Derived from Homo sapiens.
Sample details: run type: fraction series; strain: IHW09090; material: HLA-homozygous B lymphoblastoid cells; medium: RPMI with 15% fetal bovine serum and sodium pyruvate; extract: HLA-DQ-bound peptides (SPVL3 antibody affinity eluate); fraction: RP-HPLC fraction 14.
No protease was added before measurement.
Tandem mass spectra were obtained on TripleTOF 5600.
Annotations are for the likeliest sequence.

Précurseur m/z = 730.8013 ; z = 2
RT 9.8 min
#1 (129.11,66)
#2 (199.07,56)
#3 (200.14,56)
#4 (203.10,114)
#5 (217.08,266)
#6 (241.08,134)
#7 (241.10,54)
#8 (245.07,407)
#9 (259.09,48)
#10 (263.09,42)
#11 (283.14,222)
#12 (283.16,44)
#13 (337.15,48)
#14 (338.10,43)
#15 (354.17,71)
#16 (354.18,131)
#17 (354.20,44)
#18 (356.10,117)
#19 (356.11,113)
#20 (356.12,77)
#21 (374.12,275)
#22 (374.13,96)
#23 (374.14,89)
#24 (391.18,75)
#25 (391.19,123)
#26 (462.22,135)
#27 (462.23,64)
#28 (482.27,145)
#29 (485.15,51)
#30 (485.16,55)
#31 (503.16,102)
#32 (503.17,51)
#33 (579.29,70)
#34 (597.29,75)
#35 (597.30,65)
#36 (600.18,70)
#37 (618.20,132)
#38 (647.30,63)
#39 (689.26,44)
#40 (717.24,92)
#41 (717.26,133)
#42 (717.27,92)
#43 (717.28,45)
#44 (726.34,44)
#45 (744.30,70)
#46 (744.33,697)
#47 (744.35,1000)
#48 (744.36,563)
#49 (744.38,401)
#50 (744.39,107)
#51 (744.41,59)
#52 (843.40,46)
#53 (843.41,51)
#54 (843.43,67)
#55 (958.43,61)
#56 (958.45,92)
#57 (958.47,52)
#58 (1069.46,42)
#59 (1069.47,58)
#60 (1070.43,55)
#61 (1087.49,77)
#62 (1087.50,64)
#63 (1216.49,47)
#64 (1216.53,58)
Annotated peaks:
263.09 → y2+
391.19 → y3+
462.22 → y4+
647.30 → y6+
744.35 → y7+
843.41 → y8+
958.45 → y9+
1087.49 → y10+
1216.53 → y11+
245.07 → b2+
374.12 → b3+
503.16 → b4+
618.20 → b5+
717.26 → b6+
1070.43 → b10+
726.34 → y7-H2O+
1069.47 → y10-H2O+
356.11 → b3-H2O+
485.15 → b4-H2O+
600.18 → b5-H2O+
217.08 → a2+
689.26 → a6+
200.14 → int AK
241.08 → int EE-H2O
259.09 → int EE
283.14 → int PGQ
354.18 → int PGQA
482.27 → int PGQAK
597.30 → int PGQAKD
Putative IDs:
#1 DEEEDVPGQAKDE, 0.99
Modifications: none | Molecular formula: C58H89N15O29 | Calculated monoisotopic mass: 1459.5951 Da | Intensity explained: 52% | Backbone bonds with an ion: 9 of 12 | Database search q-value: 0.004 | Taxon: Homo sapiens | Order not shown by the fragments: D1-E2, G8-Q9, D12-E13